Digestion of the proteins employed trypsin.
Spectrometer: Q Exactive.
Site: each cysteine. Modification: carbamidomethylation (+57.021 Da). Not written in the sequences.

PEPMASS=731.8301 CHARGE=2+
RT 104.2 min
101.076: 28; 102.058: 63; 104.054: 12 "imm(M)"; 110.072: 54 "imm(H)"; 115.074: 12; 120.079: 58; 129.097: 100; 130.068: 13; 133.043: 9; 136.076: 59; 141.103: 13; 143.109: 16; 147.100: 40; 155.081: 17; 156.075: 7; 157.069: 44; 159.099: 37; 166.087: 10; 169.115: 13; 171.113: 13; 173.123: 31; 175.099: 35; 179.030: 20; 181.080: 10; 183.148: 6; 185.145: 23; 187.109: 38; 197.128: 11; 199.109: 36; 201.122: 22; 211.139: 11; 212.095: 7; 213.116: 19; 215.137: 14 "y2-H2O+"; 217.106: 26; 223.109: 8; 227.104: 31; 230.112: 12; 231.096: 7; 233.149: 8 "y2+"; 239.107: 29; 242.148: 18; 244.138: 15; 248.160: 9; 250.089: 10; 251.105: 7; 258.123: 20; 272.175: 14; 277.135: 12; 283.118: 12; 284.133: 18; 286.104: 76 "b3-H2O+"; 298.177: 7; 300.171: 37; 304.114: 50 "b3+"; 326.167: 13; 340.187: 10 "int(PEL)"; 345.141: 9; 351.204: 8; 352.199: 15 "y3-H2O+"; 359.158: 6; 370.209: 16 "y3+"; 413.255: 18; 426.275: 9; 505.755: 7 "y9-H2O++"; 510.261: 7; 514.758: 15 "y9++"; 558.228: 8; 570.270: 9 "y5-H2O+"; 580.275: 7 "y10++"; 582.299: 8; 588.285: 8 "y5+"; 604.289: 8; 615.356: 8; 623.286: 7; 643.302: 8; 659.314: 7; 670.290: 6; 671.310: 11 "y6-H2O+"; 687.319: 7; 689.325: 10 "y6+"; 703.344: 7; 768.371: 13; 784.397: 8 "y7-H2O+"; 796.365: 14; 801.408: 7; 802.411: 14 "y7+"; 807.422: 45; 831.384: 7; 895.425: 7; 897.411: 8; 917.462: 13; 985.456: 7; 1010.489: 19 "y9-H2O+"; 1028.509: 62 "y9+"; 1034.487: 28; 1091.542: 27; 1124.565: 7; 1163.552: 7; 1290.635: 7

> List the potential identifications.
SSEMPELTSMHTL (0.99)

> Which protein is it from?
Myeloperoxidase (MPO, P05164), residues 406 to 418.

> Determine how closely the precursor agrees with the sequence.
The m/z should be 731.8313 in theory, so the error is -1.6 ppm.